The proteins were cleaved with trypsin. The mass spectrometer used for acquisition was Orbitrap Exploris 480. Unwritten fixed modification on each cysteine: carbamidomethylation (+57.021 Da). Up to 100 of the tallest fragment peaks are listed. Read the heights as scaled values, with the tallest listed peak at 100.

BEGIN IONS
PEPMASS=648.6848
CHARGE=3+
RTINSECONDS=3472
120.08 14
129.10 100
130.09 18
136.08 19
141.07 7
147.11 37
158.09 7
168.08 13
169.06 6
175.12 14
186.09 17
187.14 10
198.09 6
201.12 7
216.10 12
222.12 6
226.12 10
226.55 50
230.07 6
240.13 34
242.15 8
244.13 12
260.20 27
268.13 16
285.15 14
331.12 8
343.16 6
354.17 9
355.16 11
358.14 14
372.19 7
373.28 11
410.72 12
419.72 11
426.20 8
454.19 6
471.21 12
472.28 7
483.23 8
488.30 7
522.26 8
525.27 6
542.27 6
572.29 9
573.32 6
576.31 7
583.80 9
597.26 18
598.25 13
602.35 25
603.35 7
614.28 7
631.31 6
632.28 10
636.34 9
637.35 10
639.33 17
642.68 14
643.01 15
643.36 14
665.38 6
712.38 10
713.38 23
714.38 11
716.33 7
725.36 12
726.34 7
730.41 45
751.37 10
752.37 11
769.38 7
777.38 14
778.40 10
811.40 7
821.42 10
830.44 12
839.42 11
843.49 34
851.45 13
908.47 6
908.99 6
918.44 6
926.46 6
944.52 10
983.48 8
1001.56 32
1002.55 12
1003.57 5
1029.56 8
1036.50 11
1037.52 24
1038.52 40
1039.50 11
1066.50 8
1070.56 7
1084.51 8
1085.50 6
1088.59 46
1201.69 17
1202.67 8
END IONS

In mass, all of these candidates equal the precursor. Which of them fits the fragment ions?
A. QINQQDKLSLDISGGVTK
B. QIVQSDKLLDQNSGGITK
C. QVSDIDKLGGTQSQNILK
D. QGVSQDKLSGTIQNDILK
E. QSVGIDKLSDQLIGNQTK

D, namely QGVSQDKLSGTIQNDILK. Counting the matched b and y ions gives 2 for A, 4 for B, 4 for C, 16 for D and 4 for E.

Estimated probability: 0.99
Explained peaks: y1-18 (129.10), y1-17 (130.09), y1 (147.11), a2 (158.09), b2-18 (168.08), b2-17 (169.06), b2 (186.09), y3^2+ (187.14), SQ-18 internal (198.09), LS internal (201.12), SQ internal (216.10), ND internal (230.07), DK internal (244.13), y2 (260.20), b3-17 (268.13), b3 (285.15), SQD internal (331.12), NDI internal (343.16), b4-18 (354.17), b4-17 (355.16), QND internal (358.14), b4 (372.19), y3 (373.28), b8-18^2+ (419.72), b5-17 (483.23), y4 (488.30), b11-18^2+ (542.27), b6-18 (597.26), b6-17 (598.25), y5 (602.35), prec-18^3+ (642.68), prec-17^3+ (643.01), y12^2+ (665.38), y6-17 (713.38), y13-17^2+ (714.38), b7-18 (725.36), b7-17 (726.34), y6 (730.41), b15-18^2+ (777.38), y15^2+ (830.44), b8-17 (839.42), y7 (843.49), b9-17 (926.46), b10-17 (983.48), y9 (1001.56), y10-18 (1070.56), b11-17 (1084.51), y10 (1088.59), y11 (1201.69)